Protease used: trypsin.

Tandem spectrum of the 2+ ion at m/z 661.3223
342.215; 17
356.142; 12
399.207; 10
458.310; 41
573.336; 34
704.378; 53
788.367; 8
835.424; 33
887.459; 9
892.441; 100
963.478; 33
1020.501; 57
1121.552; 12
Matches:
* EATGAGMMDVK(+56.03)R (strong, 90%)
Chemical formula: C53H92N16O19S2 | Mass error: +10.2 ppm | Backbone bonds with an ion: 8 of 11 | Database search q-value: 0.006 | Neutral mass: 1320.630 Da
Peak identities:
y2-NH3+	342.215
y3+	458.310
y4+	573.336
y5+	704.378
y6+	835.424
y7+	892.441
y8+	963.478
y9+	1020.501
y10+	1121.552